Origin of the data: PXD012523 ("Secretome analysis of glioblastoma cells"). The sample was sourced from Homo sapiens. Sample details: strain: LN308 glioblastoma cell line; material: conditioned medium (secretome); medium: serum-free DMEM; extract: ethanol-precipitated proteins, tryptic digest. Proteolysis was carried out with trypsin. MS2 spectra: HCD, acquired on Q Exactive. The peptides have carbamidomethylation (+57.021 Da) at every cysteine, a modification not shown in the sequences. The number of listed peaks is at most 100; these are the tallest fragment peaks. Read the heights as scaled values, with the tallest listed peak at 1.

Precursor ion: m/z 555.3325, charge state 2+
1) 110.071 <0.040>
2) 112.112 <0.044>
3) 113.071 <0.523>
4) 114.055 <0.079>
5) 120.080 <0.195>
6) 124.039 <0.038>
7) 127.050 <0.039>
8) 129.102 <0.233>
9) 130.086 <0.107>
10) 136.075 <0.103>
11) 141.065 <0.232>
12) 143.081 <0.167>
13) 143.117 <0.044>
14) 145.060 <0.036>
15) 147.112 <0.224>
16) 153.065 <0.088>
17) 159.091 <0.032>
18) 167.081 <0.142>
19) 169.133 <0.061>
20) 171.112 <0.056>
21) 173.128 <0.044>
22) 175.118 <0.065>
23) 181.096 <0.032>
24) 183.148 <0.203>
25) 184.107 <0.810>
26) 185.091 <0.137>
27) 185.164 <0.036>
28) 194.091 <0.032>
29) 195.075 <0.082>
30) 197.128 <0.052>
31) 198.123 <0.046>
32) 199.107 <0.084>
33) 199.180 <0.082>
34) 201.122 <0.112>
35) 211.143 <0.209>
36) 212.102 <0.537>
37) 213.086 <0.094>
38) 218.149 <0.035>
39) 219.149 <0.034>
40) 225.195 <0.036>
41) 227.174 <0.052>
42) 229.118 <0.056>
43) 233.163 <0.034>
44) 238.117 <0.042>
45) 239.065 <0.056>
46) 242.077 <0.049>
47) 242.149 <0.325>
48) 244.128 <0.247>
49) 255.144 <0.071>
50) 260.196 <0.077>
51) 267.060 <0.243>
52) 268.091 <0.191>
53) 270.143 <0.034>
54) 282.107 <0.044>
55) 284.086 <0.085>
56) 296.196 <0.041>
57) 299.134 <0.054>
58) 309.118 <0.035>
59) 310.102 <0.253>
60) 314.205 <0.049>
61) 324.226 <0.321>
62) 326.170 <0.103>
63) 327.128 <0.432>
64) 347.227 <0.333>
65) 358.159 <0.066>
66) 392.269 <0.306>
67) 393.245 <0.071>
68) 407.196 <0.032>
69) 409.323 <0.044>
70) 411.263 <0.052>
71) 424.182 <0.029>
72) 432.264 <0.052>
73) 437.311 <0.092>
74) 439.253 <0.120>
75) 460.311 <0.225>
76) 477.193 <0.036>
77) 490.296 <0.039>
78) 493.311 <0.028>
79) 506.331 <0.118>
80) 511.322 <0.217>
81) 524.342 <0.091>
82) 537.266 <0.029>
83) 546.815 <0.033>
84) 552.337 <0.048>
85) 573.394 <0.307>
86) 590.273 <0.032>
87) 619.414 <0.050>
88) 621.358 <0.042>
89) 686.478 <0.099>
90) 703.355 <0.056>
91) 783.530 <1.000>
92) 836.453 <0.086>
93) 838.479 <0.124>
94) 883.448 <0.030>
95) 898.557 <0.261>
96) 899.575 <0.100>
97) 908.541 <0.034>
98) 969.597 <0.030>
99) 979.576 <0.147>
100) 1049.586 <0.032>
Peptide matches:
  (+26)-NADPILISLK - more likely than not, 65%
Labelled peaks: 147.112 is y1, 260.196 is y2, 347.227 is y3, 460.311 is y4, 573.394 is y5, 686.478 is y6, 783.530 is y7, 392.269 is y7++, 898.557 is y8, 969.597 is y9, 141.065 is b1, 212.102 is b2, 327.128 is b3, 424.182 is b4, 537.266 is b5, 129.102 is y1-H2O, 130.086 is y1-NH3, 194.091 is b2-H2O, 195.075 is b2-NH3, 309.118 is b3-H2O, 310.102 is b3-NH3, 113.071 is a1, 184.107 is a2, 299.134 is a3, 546.815 is precursor-NH3++, 173.128 is internal IS-CO, 183.148 is internal PI-CO, 185.091 is internal DP-CO, 199.180 is internal IL-CO, 201.122 is internal IS, 211.143 is internal PI, 213.086 is internal DP, 227.174 is internal IL, 296.196 is internal LIS-H2O, 314.205 is internal LIS, 324.226 is internal PIL, 326.170 is internal DPI, 437.311 is internal PILI, 439.253 is internal DPIL, 524.342 is internal PILIS